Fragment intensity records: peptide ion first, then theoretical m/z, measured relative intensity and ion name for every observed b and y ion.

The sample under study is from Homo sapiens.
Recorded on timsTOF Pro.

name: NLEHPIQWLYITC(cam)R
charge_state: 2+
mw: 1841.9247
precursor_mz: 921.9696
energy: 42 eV
mzs: [494.236, 549.281, 228.134, 832.431, 1131.595, 825.429, 357.177, 591.289, 1011.508, 704.373, 712.345, 1139.567, 1349.703, 1252.651]
intensities: [100, 62, 60, 57, 55, 41, 33, 24, 16, 15, 14, 12, 12, 11]
annotation: ["b4+", "y4+", "b2+", "b7+", "b9+", "y6+", "b3+", "b5+", "y7+", "b6+", "y5+", "y8+", "y10+", "y9+"]

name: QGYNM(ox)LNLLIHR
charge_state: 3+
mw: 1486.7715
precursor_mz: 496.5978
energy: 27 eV
mzs: [538.346, 425.262, 651.430, 765.473, 312.178, 439.782, 463.194, 349.151, 723.313, 326.219, 837.356, 610.229, 1025.592, 513.300, 657.337, 878.557]
intensities: [100, 91, 55, 45, 42, 25, 25, 24, 23, 21, 20, 17, 17, 14, 11, 8]
annotation: ["y4+", "y3+", "y5+", "y6+", "y2+", "y7++", "b4+", "b3+", "b6+", "y5++", "b7+", "b5+", "y8+", "y8++", "b11++", "y7+"]

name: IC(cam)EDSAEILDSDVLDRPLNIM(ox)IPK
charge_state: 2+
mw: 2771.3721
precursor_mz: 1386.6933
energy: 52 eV
mzs: [1233.530, 918.387, 1146.498, 518.192, 1097.650, 941.549, 1031.471, 504.285, 805.303, 244.166, 676.261, 1424.829]
intensities: [100, 83, 78, 73, 63, 59, 41, 40, 38, 19, 17, 17]
annotation: ["b11+", "b8+", "b10+", "b4+", "y9+", "y8+", "b9+", "y4+", "b7+", "y2+", "b6+", "y12+"]

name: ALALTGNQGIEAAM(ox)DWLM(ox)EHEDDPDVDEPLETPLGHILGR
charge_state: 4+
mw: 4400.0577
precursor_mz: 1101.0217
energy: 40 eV
mzs: [482.290, 1093.006, 716.401, 929.489, 256.166, 823.449, 651.880, 369.250, 963.573, 345.224, 527.319, 470.297, 641.362, 773.915, 1272.555, 232.140, 1109.037, 546.812, 826.442, 1210.643, 769.420, 1139.605, 862.526, 939.526, 652.389, 1068.568]
intensities: [100, 81, 67, 59, 58, 57, 56, 51, 50, 48, 48, 47, 46, 44, 42, 42, 39, 38, 35, 33, 30, 30, 22, 18, 9, 9]
annotation: ["y9++", "b20++", "y13++", "y17++", "b3+", "y15++", "y12++", "b4+", "y9+", "y3+", "b6+", "b5+", "b7+", "y14++", "b23++", "y2+", "y20++", "y10++", "b9+", "b13+", "b8+", "b12+", "y8+", "b10+", "y6+", "b11+"]

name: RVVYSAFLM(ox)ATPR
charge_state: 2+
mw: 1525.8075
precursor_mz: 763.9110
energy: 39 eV
mzs: [518.309, 272.172, 444.257, 355.245, 676.378, 373.219, 256.177, 1009.514, 591.292, 823.446, 1083.566, 1154.603, 1172.577, 1255.650, 605.341, 936.530, 704.376, 1271.645]
intensities: [100, 82, 82, 64, 51, 49, 43, 43, 40, 38, 37, 32, 32, 28, 26, 25, 20, 11]
annotation: ["b4+", "y2+", "y4+", "b3+", "b6+", "y3+", "b2+", "y9+", "y5+", "b7+", "b9+", "b10+", "y10+", "b11+", "b5+", "b8+", "y6+", "y11+"]

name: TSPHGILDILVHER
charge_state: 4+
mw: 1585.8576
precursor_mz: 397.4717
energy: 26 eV
mzs: [540.289, 480.220, 766.457, 1164.674, 994.568, 304.162, 653.373, 881.484, 441.220, 934.499, 1107.652, 821.415, 423.199, 593.304, 651.370]
intensities: [100, 38, 33, 29, 28, 27, 27, 26, 26, 24, 23, 16, 14, 11, 5]
annotation: ["y4+", "b5+", "y6+", "y10+", "y8+", "y2+", "y5+", "y7+", "y3+", "b9+", "y9+", "b8+", "b4+", "b6+", "y11++"]

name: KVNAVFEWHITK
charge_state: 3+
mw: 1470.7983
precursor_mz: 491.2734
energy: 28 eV
mzs: [556.288, 512.319, 249.655, 672.359, 813.425, 361.245, 480.751, 530.285, 342.214, 1059.562, 960.494, 413.251, 659.388, 498.303, 248.160, 684.383, 788.430]
intensities: [100, 85, 75, 75, 74, 72, 69, 65, 62, 62, 61, 49, 49, 48, 41, 41, 12]
annotation: ["b9++", "b5+", "y4++", "y11++", "y6+", "y3+", "y7++", "y8++", "b3+", "y8+", "y7+", "b4+", "b6+", "y4+", "y2+", "y5+", "b7+"]

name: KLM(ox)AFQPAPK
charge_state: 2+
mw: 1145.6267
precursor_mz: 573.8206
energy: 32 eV
mzs: [735.386, 244.166, 460.259, 903.476, 315.203, 905.455, 412.255, 687.382, 389.222, 540.314, 758.420, 607.327, 832.439, 1018.539]
intensities: [100, 66, 63, 51, 45, 43, 36, 35, 32, 31, 30, 25, 25, 19]
annotation: ["b6+", "y2+", "b4+", "b8+", "y3+", "y8+", "y4+", "y6+", "b3+", "y5+", "y7+", "b5+", "b7+", "y9+"]

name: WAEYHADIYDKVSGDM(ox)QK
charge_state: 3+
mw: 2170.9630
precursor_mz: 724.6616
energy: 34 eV
mzs: [681.287, 454.729, 593.774, 949.407, 696.815, 780.356, 893.409, 746.349, 512.242, 687.289, 1299.625, 493.722, 986.437, 957.931, 1149.500, 1264.527, 743.348, 993.449, 811.878, 707.830, 875.889, 632.767, 1023.478, 758.326, 650.316, 387.166, 908.451, 873.353, 258.124, 422.207, 594.255]
intensities: [100, 59, 59, 57, 50, 49, 49, 48, 46, 43, 41, 41, 39, 38, 38, 35, 31, 31, 29, 27, 27, 27, 25, 24, 23, 19, 17, 16, 7, 7, 7]
annotation: ["y6+", "y8++", "y10++", "b16++", "b11++", "y7+", "y15++", "b12++", "y9++", "b5+", "y11+", "b8++", "b8+", "y16++", "b9+", "b10+", "y13++", "y17++", "y14++", "y12++", "b15++", "b10++", "y9+", "b6+", "y11++", "b3+", "y8+", "b7+", "b2+", "y3+", "y5+"]

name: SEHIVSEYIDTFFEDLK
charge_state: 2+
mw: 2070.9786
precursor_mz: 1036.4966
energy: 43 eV
mzs: [354.141, 899.451, 504.266, 945.431, 467.225, 651.335, 782.368, 653.325, 1014.478, 375.224]
intensities: [100, 82, 78, 75, 72, 70, 52, 32, 25, 13]
annotation: ["b3+", "y7+", "y4+", "b8+", "b4+", "y5+", "b7+", "b6+", "y8+", "y3+"]

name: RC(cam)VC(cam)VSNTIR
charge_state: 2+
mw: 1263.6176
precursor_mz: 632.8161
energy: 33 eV
mzs: [1108.524, 675.307, 689.394, 762.339, 389.251, 977.429, 849.425, 876.381, 590.326, 576.238, 948.493, 1090.513]
intensities: [100, 99, 78, 68, 62, 62, 49, 47, 44, 38, 27, 12]
annotation: ["y9+", "b5+", "y6+", "b6+", "y3+", "b8+", "y7+", "b7+", "y5+", "b4+", "y8+", "b9+"]

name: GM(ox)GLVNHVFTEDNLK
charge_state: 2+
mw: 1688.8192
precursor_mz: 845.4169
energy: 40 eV
mzs: [719.357, 489.267, 375.170, 866.425, 374.240, 262.086, 1315.664, 618.309, 965.494, 824.408, 1216.596, 260.197, 1102.553, 474.238, 725.340, 1430.637, 1316.594, 588.281, 1072.524, 971.477]
intensities: [100, 61, 56, 56, 56, 54, 53, 50, 50, 49, 42, 39, 39, 38, 33, 33, 30, 28, 16, 7]
annotation: ["y6+", "y4+", "b4+", "y7+", "y3+", "b3+", "y11+", "y5+", "y8+", "b8+", "y10+", "y2+", "y9+", "b5+", "b7+", "b13+", "b12+", "b6+", "b10+", "b9+"]